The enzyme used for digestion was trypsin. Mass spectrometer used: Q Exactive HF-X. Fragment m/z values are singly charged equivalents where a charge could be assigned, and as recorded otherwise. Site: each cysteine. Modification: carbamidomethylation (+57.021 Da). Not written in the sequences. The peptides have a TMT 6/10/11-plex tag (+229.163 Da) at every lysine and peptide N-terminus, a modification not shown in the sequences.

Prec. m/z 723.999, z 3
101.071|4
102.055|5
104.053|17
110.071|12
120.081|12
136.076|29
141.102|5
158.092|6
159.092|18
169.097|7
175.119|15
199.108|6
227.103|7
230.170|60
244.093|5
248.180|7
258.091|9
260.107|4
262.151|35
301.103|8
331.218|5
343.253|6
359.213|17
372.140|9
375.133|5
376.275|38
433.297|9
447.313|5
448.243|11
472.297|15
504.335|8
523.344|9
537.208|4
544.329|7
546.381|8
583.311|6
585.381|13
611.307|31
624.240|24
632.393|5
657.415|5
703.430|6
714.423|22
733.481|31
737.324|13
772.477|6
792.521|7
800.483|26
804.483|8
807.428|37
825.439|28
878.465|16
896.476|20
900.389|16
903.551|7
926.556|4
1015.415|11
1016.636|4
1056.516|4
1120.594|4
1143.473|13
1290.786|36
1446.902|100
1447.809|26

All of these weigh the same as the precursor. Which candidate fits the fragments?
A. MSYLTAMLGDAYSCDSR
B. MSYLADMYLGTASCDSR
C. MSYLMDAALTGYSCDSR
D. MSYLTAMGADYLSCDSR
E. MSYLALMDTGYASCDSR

Candidate D: MSYLTAMGADYLSCDSR.

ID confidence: confident, 99%
Identified fragments:
ion	m/z
cleaved tag	230.17
b5-18	807.43
y2	262.15
b3	611.31
imm Y	136.08
b5	825.44
y5	624.24
b6	896.48
imm M	104.05
y7	900.39
b6-18	878.47
y1	175.12
y6	737.32
y10	1143.47
b2	448.24
y8	1015.42
y1-17	158.09
a3	583.31
internal GAD	244.09
internal MGAD	375.13
y4	537.21
internal AMG	260.11